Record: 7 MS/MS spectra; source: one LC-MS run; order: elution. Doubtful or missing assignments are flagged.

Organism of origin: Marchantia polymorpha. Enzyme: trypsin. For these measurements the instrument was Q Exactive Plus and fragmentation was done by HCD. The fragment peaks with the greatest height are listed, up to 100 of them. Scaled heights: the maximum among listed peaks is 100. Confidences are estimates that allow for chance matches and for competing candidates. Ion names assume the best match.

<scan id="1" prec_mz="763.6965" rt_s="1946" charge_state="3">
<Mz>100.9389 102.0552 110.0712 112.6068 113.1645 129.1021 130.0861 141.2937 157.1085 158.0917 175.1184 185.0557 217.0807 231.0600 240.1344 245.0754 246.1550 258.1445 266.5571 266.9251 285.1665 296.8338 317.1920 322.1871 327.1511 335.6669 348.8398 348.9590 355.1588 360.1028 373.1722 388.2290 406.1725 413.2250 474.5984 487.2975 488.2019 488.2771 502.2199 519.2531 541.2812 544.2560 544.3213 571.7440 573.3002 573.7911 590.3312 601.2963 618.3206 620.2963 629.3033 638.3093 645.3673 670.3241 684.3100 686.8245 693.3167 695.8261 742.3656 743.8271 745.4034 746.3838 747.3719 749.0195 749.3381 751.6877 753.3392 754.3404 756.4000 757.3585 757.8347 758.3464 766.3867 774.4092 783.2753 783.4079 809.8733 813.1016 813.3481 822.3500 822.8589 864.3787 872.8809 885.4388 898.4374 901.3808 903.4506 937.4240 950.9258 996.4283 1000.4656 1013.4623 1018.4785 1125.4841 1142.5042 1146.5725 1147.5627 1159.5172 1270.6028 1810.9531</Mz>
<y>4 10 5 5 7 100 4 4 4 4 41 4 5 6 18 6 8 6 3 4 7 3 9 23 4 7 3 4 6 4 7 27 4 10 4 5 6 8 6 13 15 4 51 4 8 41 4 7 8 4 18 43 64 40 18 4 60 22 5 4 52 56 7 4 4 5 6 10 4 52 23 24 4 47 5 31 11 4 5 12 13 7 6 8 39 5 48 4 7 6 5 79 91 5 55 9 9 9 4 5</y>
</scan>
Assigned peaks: 1018.48 (y10); 1013.46 (b8); 645.37 (y7); 693.32 (b11^2); 1142.50 (b9); 757.36 (precursor-18^3); 544.32 (y6); 903.45 (y9); 774.41 (y8); 638.31 (y12^2); 573.79 (y11^2); 175.12 (y1); 670.32 (b5); 898.44 (b7); 783.41 (b6); 388.23 (y4); 757.83 (b12^2); 695.83 (y13^2); 684.31 (b11-18^2); 629.30 (y12-18^2); 240.13 (EK-18 internal); 541.28 (b4); 822.86 (b13^2 13C); 822.35 (b13^2); 809.87 (y15^2); 413.23 (b3); 102.06 (E immonium); 1146.57 (y11); 317.19 (y3); 885.44 (y9-18); 246.16 (y2); 285.17 (b2); 373.17 (DEK internal); 950.93 (b16^2); 335.67 (b5^2); 996.43 (b8-17); 258.14 (EK internal); 231.06 (DD internal); 753.34 (y14^2); 245.08 (DE internal); 355.16 (DEK-18 internal); 872.88 (b14^2); 813.35 (b13-18^2); 1000.47 (y10-18); 1125.48 (b9-17); 487.30 (y5); 217.08 (DE-28 internal); 766.39 (b6-17); 756.40 (y8-18); 360.10 (DDE internal); 1270.60 (b10); 327.15 (b5-17^2); 686.82 (y13-18^2); 157.11 (y1-18); 158.09 (y1-17)
Best candidate: RQQQEIDDEKDEETGVAAAR isolated at M+1
Certainty: 0.99
PTMs: none
Monoisotopic mass: 2287.0676 Da

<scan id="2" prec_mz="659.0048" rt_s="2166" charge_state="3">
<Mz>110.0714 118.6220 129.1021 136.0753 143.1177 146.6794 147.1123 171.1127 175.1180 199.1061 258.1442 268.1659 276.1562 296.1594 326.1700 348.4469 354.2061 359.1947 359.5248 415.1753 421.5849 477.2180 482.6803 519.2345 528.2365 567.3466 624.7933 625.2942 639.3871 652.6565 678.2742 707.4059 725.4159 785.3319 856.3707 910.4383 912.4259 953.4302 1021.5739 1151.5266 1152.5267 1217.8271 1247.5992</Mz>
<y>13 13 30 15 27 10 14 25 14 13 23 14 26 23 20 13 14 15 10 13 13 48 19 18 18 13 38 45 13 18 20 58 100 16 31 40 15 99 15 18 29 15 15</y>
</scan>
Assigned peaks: 725.42 (b7); 953.43 (y8); 707.41 (b7-18); 477.22 (y8^2); 625.29 (y11^2 13C); 624.79 (y11^2); 856.37 (y7); 129.10 (y1-18); 1152.53 (y10 13C); 276.16 (y2); 171.11 (PT-28 internal); 296.16 (PPT internal); 258.14 (y2-18); 326.17 (PEV internal); 652.66 (precursor-17^3); 519.23 (y9-17^2); 528.24 (y4); 1151.53 (y10); 785.33 (y6); 354.21 (b7-18^2); 147.11 (y1); 567.35 (b5); 110.07 (H immonium); 199.11 (PT internal)
Best candidate: KPEVIASPPTPAEQHDEK isolated at M+2
Certainty: 0.99
PTMs: none
Monoisotopic mass: 1971.9902 Da

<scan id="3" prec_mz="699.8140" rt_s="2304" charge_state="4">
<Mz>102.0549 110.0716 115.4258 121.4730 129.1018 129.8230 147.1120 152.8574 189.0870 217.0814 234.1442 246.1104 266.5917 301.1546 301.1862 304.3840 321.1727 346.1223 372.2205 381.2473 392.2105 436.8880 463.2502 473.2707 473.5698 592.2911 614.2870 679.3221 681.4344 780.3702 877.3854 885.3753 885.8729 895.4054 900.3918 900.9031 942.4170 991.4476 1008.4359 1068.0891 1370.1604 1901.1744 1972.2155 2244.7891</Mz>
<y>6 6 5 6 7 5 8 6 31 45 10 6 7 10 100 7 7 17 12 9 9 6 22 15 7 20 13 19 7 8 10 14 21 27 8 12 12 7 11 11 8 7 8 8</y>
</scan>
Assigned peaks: 217.08 (b2); 189.09 (a2); 895.41 (y9); 463.25 (y5); 885.87 (b18-17^2); 592.29 (y6); 679.32 (y7); 346.12 (b3); 942.42 (b19-17^2); 1008.44 (b20^2); 877.39 (y9-18); 234.14 (y2); 392.21 (y4); 780.37 (y8); 147.11 (y1); 321.17 (y3); 991.45 (y10-17); 129.10 (y1-18); 102.05 (E immonium); 110.07 (H immonium)
Best candidate: SEELNQGSGPHHPGDASSLDTSEAASSK isolated at M+1
Certainty: 0.90
PTMs: none
Monoisotopic mass: 2794.2278 Da

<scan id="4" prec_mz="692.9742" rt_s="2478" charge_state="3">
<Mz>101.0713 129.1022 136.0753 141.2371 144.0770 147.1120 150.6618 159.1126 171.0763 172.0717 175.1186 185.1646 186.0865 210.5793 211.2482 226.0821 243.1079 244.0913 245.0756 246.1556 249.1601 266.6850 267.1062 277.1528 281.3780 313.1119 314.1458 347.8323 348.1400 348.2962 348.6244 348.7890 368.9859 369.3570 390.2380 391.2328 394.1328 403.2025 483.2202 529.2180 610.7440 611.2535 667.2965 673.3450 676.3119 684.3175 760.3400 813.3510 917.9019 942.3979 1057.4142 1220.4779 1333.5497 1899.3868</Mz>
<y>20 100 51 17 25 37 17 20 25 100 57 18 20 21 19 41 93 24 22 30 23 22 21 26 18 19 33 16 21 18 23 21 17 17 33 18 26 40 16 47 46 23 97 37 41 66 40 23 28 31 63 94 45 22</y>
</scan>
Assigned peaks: 172.07 (b2); 667.30 (y12^2); 1220.48 (y11); 243.11 (b3); 684.32 (y7); 1057.41 (y10); 175.12 (y1); 136.08 (Y immonium); 529.22 (y10^2); 610.74 (y11^2); 226.08 (b3-17); 760.34 (y14^2); 403.20 (y4); 314.15 (b4); 942.40 (y9); 277.15 (LY internal); 144.08 (a2); 244.09 (NE internal); 249.16 (LY-28 internal); 813.35 (y8); 245.08 (DE internal); 186.09 (AN internal)
Best candidate: NGAANESVLYDEEGSHNGGR isolated at M+1
Certainty: 0.98
PTMs: none
Monoisotopic mass: 2074.8940 Da

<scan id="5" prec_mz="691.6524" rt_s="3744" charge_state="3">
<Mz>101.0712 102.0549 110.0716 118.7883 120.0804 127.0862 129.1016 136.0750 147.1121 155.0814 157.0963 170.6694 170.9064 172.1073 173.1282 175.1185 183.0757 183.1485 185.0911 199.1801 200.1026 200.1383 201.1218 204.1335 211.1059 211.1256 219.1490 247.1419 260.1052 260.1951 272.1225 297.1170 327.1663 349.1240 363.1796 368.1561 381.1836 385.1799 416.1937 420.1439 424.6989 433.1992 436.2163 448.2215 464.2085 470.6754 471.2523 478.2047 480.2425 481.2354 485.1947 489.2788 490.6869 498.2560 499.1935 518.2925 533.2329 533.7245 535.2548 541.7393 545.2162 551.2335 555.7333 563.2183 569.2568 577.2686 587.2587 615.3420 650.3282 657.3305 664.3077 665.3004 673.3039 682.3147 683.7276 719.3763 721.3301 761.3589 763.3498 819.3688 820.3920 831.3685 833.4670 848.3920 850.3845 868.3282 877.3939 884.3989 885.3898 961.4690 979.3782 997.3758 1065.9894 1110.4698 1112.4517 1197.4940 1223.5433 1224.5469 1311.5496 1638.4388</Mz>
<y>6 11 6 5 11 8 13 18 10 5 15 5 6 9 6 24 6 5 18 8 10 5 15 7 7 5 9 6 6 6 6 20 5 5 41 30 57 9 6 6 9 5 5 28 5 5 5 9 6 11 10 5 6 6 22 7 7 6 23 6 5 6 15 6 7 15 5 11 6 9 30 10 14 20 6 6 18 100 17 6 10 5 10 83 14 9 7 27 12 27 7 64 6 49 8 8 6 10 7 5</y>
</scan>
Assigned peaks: 761.36 (y7); 848.39 (y8); 997.38 (b10); 381.18 (y7^2); 1110.47 (b11); 363.18 (y3); 664.31 (y6); 961.47 (y9); 175.12 (y1); 499.19 (b10^2); 185.09 (PS internal); 555.73 (b11^2); 157.10 (PS-28 internal); 201.12 (LS internal); 577.27 (y5); 102.05 (E immonium); 481.24 (y9^2); 1224.55 (b12 13C); 424.70 (y8^2); 868.33 (b9); 478.20 (y4); 127.09 (a2); 979.38 (b10-18); 110.07 (H immonium); 416.19 (y8-17^2); 1223.54 (b12); 272.12 (SPS internal); 173.13 (LS-28 internal); 831.37 (y8-17); 155.08 (b2)
Best candidate: GPSESHSDAEILSPSVDGMR isolated at M+2
Certainty: 0.99
PTMs: none
Monoisotopic mass: 2069.9324 Da

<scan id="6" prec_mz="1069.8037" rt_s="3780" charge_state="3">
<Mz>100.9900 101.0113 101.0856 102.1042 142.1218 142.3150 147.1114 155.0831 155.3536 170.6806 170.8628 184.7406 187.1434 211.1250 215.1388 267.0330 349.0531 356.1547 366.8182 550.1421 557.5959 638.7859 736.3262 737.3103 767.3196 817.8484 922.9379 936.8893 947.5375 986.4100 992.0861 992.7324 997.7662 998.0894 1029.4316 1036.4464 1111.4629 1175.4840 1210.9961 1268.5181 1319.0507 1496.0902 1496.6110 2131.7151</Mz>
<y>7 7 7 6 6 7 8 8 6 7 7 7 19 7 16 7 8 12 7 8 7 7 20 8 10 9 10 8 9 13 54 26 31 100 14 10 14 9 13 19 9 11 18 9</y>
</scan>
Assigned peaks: 736.33 (y6); 1268.52 (y24^2); 187.14 (a2); 1496.61 (y29^2); 215.14 (b2); 1029.43 (y20^2); 1211.00 (y23^2); 356.15 (PGSN internal); 1036.45 (y9); 817.85 (y15-18^2); 1319.05 (y25^2); 1175.48 (y22^2); 147.11 (y1); 936.89 (y17^2)
Best candidate: LTPGSNTN(deam)AEYGAGYGGHTTGYGNEPTMMEK isolated at M+1
Certainty: 0.65
Not ruled out: LTPGSNTNAEYGAGYGGHTTGYGNEPTMMEK isolated at M+2 0.20

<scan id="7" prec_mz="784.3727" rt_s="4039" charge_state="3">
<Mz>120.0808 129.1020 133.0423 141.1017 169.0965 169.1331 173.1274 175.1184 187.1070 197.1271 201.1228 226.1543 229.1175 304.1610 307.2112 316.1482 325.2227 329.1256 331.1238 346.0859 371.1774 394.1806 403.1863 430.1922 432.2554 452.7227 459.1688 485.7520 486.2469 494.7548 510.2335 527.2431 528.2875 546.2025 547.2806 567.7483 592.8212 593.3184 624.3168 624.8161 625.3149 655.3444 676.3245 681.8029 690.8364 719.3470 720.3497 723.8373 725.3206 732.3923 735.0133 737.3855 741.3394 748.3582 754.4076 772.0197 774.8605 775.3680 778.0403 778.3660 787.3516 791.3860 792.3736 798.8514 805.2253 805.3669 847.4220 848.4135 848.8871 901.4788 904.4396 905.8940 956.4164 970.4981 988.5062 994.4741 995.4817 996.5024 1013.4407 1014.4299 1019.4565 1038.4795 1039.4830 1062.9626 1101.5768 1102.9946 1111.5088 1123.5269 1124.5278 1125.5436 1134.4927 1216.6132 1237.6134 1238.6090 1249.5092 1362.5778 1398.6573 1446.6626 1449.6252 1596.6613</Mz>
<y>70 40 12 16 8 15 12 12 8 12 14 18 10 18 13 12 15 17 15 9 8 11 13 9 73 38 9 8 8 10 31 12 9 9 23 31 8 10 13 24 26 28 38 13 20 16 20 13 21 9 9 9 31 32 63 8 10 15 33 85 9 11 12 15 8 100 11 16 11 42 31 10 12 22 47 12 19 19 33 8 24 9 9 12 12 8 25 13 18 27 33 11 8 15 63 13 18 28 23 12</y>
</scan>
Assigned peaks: 805.37 (y6); 778.37 (precursor-17^3); 432.26 (y3); 120.08 (F immonium); 754.41 (b7); 1249.51 (y10); 988.51 (b9); 901.48 (b8); 676.32 (y5); 452.72 (y7^2); 1134.49 (y9); 1013.44 (y17^2); 778.04 (precursor-18^3); 510.23 (y8^2); 741.34 (y19^3); 904.44 (y7); 567.75 (y9^2); 655.34 (b6); 1446.66 (b13); 1111.51 (y19^2); 1019.46 (y8); 1449.63 (y12); 547.28 (y4); 970.50 (b9-18); 725.32 (y12^2); 304.16 (y2); 226.15 (b2); 325.22 (b3); 331.12 (NTD internal); 169.13 (PV-28 internal); 798.85 (y13^2); 201.12 (SL internal); 681.80 (y11^2); 307.21 (b3-18); 403.19 (y6^2); 723.84 (b13^2); 1362.58 (y11); 197.13 (PV internal); 1101.58 (b10); 956.42 (y16^2); 316.15 (TDV internal); 173.13 (SL-28 internal); 1062.96 (y18^2); 527.24 (PVNTD internal); 1216.61 (b11); 394.18 (y6-18^2); 229.12 (LD internal); 494.75 (b9^2); 905.89 (y15^2); 430.19 (VNTD internal); 346.09 (DDD internal); 737.39 (b7-17); 459.17 (LDDD internal); 787.35 (y6-18); 486.25 (b9-17^2); 1102.99 (y19-17^2); 485.75 (b9-18^2)
Best candidate: KPVNTDVFSLDDDVEEDKRE isolated at M+1
Certainty: 0.99
PTMs: none
Monoisotopic mass: 2349.0972 Da